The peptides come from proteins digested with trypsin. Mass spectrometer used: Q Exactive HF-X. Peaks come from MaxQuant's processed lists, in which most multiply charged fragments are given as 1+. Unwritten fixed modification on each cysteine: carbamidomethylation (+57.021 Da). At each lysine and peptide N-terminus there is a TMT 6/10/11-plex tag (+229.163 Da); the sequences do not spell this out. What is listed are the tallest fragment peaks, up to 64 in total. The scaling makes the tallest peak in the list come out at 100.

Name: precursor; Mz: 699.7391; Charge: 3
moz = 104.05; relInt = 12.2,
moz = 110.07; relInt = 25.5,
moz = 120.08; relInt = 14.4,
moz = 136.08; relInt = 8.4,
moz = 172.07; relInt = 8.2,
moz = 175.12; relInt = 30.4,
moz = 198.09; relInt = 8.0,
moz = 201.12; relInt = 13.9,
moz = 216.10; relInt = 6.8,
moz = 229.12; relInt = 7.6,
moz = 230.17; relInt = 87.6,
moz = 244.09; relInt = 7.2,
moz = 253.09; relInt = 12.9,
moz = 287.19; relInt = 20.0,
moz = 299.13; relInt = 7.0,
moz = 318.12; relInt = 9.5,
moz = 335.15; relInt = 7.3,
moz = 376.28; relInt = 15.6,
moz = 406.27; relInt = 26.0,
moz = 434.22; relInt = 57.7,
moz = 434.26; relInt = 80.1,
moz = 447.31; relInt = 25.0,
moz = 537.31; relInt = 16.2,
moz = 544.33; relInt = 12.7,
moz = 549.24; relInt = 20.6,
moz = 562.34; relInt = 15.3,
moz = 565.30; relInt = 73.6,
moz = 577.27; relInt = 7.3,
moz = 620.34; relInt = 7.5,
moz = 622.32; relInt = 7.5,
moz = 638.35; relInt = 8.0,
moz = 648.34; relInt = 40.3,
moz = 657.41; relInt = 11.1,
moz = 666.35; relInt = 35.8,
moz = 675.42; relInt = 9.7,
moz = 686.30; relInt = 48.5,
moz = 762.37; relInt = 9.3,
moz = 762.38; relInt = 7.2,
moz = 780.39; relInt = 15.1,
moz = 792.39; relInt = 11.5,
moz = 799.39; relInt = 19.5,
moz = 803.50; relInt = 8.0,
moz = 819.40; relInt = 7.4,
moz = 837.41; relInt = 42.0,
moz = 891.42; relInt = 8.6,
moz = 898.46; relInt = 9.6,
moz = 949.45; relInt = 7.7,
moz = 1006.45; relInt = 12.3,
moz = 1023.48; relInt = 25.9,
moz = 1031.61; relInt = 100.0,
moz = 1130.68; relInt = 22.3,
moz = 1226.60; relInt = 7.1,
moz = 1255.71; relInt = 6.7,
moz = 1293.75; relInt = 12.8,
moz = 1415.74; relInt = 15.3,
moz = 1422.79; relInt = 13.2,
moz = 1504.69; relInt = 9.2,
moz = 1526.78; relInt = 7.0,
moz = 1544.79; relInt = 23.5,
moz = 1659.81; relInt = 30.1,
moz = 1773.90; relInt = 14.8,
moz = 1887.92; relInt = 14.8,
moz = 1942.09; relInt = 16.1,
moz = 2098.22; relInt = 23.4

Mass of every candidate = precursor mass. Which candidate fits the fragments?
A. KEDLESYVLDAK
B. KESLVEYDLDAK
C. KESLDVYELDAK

The answer is C. Match counts for b and y ions: 6 for A, 6 for B and 9 for C.

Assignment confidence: confident, 99%
What each peak is: 136.08 [imm Y], 230.17 [tag ion], 376.28 [y1], 447.31 [y2], 544.33 [y3-H2O], 562.34 [y3], 657.41 [y4-H2O], 675.42 [y4], 803.50 [b3], 1031.61 [b5], 1130.68 [b6], 1293.75 [b7], 1422.79 [b8]